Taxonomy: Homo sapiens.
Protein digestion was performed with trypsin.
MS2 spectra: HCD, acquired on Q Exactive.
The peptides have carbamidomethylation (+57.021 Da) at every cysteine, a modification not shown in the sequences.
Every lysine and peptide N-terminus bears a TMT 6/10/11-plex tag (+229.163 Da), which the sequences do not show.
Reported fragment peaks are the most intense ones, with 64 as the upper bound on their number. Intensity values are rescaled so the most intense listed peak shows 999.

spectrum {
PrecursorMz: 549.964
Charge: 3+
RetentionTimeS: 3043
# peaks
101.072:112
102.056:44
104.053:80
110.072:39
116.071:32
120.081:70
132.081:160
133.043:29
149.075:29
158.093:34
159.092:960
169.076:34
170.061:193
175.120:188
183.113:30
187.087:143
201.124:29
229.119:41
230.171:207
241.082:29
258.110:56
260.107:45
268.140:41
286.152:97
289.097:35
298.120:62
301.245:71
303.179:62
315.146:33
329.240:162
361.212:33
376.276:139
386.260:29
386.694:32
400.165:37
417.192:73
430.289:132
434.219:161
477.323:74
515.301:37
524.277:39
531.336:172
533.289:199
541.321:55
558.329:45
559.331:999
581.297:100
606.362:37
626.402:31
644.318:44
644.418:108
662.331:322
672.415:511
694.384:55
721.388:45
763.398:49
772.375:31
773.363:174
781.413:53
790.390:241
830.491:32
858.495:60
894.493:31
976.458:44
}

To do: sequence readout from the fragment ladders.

Precursor (3+) at m/z 549.964: neutral mass 1646.870 Da.

Starting from water plus a proton (19.018), the y series reads from the C-terminus:
y1 175.120: +156.102 = R
y2 303.179: +128.059 = Q
y3 434.219: +131.040 = M
y4 533.289: +99.070 = V
y5 662.331: +129.042 = E
y6 790.390: +128.059 = Q
Taking the last y ion from MH+ leaves 857.49 = a gap (residues unknown)

We read the b series from the N-terminus, starting from a proton (1.007):
b1 329.240: +328.233 = V with the terminal +229.16
b2 430.289: +101.049 = T
b3 559.331: +129.042 = E
b4 672.415: +113.084 = L/I
b5 858.495: +186.080 = W

The sequence assigned to this spectrum is VTEIWQEVMQR, and its computed mass is 1646.865 Da. Caveat: nothing in these steps tells L from I.

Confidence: firm
Matched peaks: 175.120 (y1); 303.179 (y2); 434.219 (y3); 533.289 (y4); 662.331 (y5); 790.390 (y6); 329.240 (b1); 430.289 (b2); 559.331 (b3); 672.415 (b4); 858.495 (b5); 158.093 (y1-NH3); 286.152 (y2-NH3); 417.192 (y3-NH3); 644.318 (y5-H2O); 772.375 (y6-H2O); 773.363 (y6-NH3); 386.694 (y6-H2O++); 541.321 (b3-H2O); 301.245 (a1); 531.336 (a3); 644.418 (a4); 201.124 (EV-CO internal); 229.119 (EV internal); 258.110 (QE internal); 260.107 (MQ internal); 315.146 (WQ internal); 101.072 (imm Q); 102.056 (imm E); 104.053 (imm M); 159.092 (imm W); 230.171 (whole tag)